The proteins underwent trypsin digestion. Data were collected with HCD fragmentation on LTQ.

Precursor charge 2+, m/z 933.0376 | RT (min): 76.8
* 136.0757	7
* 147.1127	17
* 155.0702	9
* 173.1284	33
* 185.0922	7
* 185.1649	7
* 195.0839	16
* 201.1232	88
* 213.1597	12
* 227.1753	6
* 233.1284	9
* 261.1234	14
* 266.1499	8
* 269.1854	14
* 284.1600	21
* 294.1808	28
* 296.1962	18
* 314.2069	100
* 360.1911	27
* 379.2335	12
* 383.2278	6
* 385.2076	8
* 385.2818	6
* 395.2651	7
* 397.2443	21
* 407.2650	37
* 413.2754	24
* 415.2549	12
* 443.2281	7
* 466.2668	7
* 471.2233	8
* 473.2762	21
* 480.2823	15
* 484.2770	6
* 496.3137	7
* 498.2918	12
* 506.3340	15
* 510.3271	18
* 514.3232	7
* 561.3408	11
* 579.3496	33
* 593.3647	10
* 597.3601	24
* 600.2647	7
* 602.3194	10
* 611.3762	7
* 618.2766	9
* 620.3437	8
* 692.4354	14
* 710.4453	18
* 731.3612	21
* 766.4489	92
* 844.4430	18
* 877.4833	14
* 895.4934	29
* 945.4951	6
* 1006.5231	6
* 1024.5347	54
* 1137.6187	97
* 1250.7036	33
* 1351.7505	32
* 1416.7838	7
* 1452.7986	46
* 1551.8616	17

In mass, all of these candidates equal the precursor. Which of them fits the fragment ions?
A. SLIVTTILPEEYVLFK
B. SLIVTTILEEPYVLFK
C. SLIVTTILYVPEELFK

Answer: B, SLIVTTILEEPYVLFK. Matched ions (b and y): 14 for A, 16 for B and 13 for C.

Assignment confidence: 99%
Fragment matches: 314.2069 = b3 | 1137.6187 = y9 | 766.4489 = y6 | 201.1232 = b2 | 1024.5347 = y8 | 1452.7986 = y12 | 407.2650 = y3 | 173.1284 = a2 | 1250.7036 = y10 | 1351.7505 = y11 | 895.4934 = y7 | 294.1808 = y2 | 360.1911 = internal PYV | 597.3601 = b6-H2O | 413.2754 = b4 | 473.2762 = internal PYVL | 296.1962 = b3-H2O | 710.4453 = b7-H2O | 147.1127 = y1 | 1551.8616 = y13 | 506.3340 = y4 | 261.1234 = internal PY | 877.4833 = y7-H2O | 213.1597 = internal IV | 415.2549 = internal IVTT | 233.1284 = internal PY-CO | 620.3437 = internal PYVLF | 496.3137 = b5-H2O | 185.1649 = internal IV-CO | 395.2651 = b4-H2O | 136.0757 = Imm-Y | 514.3232 = b5 | 385.2818 = a4 | 1006.5231 = y8-H2O | 227.1753 = internal LI